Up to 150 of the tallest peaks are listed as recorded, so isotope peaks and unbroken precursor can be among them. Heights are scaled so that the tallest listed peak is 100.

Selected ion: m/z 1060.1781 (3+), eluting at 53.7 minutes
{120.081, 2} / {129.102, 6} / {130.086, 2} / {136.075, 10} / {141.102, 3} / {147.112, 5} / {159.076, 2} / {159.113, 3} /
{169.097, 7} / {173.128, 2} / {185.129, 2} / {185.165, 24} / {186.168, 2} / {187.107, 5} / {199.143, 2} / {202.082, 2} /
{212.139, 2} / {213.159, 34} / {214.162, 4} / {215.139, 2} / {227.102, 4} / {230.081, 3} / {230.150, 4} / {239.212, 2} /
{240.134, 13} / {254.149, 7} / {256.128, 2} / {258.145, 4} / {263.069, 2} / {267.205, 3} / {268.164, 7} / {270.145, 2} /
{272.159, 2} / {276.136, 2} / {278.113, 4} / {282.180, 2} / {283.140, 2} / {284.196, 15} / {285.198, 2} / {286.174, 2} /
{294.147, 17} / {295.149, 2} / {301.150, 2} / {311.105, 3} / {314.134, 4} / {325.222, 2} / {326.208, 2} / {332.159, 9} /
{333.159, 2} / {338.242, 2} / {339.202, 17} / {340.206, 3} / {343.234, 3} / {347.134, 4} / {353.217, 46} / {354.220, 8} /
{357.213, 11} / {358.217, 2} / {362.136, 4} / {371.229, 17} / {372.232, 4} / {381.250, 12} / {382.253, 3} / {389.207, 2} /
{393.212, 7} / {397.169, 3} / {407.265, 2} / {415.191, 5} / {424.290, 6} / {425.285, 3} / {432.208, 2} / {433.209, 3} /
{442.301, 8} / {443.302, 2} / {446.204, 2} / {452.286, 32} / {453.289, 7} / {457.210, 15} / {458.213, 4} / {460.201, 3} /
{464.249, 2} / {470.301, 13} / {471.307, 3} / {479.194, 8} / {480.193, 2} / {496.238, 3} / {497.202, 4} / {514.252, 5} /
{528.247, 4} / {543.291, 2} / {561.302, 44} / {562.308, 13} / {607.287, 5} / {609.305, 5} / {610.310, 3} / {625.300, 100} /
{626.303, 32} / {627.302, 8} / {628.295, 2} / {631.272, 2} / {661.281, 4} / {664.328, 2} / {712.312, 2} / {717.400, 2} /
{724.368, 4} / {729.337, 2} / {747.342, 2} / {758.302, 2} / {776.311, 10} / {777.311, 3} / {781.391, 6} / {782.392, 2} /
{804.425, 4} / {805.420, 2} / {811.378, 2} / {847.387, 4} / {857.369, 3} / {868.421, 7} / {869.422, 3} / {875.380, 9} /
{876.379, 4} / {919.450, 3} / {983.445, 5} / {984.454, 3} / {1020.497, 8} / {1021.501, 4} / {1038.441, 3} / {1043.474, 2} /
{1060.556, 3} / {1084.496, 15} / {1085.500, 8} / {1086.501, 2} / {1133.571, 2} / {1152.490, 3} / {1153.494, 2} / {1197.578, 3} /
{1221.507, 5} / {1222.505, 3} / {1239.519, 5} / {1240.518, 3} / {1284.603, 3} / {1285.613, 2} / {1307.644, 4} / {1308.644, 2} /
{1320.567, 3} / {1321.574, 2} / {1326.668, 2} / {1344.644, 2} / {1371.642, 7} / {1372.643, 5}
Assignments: 147.112 = y1, 294.147 = y2, 457.210 = y3, 528.247 = y4, 625.300 = y5, 724.368 = y6, 781.391 = y7, 868.421 = y8, 983.445 = y9, 1084.496 = y10, 1197.578 = y11, 1284.603 = y12, 1371.642 = y13, 213.159 = b2, 284.196 = b3, 371.229 = b4, 470.301 = b5, 129.102 = y1-H2O, 130.086 = y1-NH3, 230.150 = y2-CH4SO, 276.136 = y2-H2O, 393.212 = y3-CH4SO, 464.249 = y4-CH4SO, 561.302 = y5-CH4SO, 804.425 = y8-CH4SO, 919.450 = y9-CH4SO, 1020.497 = y10-CH4SO, 1307.644 = y13-CH4SO, 353.217 = b4-H2O, 452.286 = b5-H2O, 1326.668 = b13-H2O, 185.165 = a2, 343.234 = a4, 442.301 = a5, 141.102 = PA-CO internal, 159.076 = AS internal, 159.113 = SV-CO internal, 169.097 = PA internal, 185.129 = IA internal, 187.107 = SV internal, 202.082 = NS internal, 215.139 = IT internal, 227.102 = PE internal, 240.134 = ASV-H2O internal, 254.149 = GVP internal, 258.145 = ASV internal, 263.069 = M[Oxidation]D internal, 268.164 = VPA internal, 272.159 = IAS internal, 278.113 = YN internal, 283.140 = NSV-H2O internal, 301.150 = NSV internal, 311.105 = YM[Oxidation] internal, 314.134 = PES internal, 332.159 = PAY internal, 362.136 = VM[Oxidation]D internal, 479.194 = PAYM[Oxidation] internal, 514.252 = PESTV internal, 661.281 = PESTVM[Oxidation] internal, 136.075 = immonium Y, 186.168 = a2 M+1, 214.162 = b2 M+1, 285.198 = b3 M+1, 295.149 = y2 M+1, 333.159 = PAY internal M+1, 354.220 = b4-H2O M+1, 372.232 = b4 M+1, 443.302 = a5 M+1, 453.289 = b5-H2O M+1, 458.213 = y3 M+1, 471.307 = b5 M+1, 480.193 = PAYM[Oxidation] internal M+1, 562.308 = y5-CH4SO M+1, 626.303 = y5 M+1, 627.302 = y5 M+2, 782.392 = y7 M+1, 869.422 = y8 M+1, 984.454 = y9 M+1, 1021.501 = y10-CH4SO M+1, 1085.500 = y10 M+1, 1086.501 = y10 M+2, 1285.613 = y12 M+1, 1308.644 = y13-CH4SO M+1, 1372.643 = y13 M+1
First choice: VIASVPESTVM[Oxidation]DVYNSVSSITDSGVPAYM[Oxidation]K (0.99)
Modified residues: oxidation on M11 and oxidation on M29
Monoisotopic mass: 3177.5097 Da
Intensity explained: 76%
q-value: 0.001
Protein: Peridinin-chlorophyll a-binding protein (PCP, A0A2U8YM09)
Residues: 148-177
Precursor neutral mass: 3177.512 Da

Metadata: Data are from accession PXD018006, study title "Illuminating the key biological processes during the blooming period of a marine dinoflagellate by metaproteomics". The sample was taken from Prorocentrum donghaiense. Sample conditions: material: cells (field phytoplankton); setting: coastal sea, dinoflagellate bloom area; extract: tryptic peptides, high-pH reversed-phase fraction. Proteolytic enzyme: trypsin. Fragmentation was carried out by HCD, with Q Exactive HF as the instrument.